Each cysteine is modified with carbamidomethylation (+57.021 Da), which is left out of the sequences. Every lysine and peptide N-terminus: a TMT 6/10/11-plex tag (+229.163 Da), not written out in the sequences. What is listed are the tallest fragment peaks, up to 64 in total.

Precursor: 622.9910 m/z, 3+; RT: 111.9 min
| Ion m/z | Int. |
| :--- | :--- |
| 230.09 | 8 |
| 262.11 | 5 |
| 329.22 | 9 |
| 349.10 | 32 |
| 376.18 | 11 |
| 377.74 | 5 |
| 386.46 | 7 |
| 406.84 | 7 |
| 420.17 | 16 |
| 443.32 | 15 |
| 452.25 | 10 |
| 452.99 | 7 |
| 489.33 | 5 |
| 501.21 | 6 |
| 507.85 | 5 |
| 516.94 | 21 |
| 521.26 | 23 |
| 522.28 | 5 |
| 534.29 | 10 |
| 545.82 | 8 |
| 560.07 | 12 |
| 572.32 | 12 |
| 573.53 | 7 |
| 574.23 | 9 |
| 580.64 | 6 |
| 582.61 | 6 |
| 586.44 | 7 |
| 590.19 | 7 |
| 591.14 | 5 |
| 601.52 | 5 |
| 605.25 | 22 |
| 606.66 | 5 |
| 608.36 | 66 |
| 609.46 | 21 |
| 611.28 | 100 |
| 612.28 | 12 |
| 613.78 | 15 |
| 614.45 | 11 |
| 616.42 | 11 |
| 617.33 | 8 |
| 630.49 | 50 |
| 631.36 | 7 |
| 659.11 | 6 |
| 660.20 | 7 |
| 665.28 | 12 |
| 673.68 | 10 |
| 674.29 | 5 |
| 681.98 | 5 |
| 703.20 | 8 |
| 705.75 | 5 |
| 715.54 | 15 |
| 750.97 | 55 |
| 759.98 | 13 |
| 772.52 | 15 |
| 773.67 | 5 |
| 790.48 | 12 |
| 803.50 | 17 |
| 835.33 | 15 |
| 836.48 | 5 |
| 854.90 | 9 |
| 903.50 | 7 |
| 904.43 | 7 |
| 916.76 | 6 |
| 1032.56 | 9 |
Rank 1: ASIDSSLENLSTASSR
Confidence: almost certain
Mods: only the fixed ones
Molecular formula: C73[13C]4H132N21[15N]O31
Error: -1.2 ppm
Backbone bonds with an ion: 10 of 15
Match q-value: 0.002
Species: Homo sapiens
Neutral mass: 1865.951 Da
Order taken from the database: A1-I3, N9-L10, S15-R16
Annotation: y6 608.36, b13-H2O^2 750.97, b10^2 630.49, y3 349.10, y5 521.26, b8^2 516.94, y6 iso1 609.46, b14^2 803.50, y4 420.17, y8 835.33, b12-H2O^2 715.54, b6-H2O 772.52, b13^2 759.98, b6 790.48, b4 616.42, b11^2 673.68, b8 1032.56, b7 903.50, y6-H2O 590.19, b3 501.21, y2 262.11, b6-H2O iso1 773.67, y5 iso1 522.28, y8 iso1 836.48

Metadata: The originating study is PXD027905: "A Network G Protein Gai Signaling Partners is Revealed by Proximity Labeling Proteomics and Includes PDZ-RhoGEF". The material is from Homo sapiens. Peptides were produced with trypsin as the protease. Fragmentation: CID; instrument: Orbitrap Fusion. MS2 resolution: low (0.5 m/z tolerance).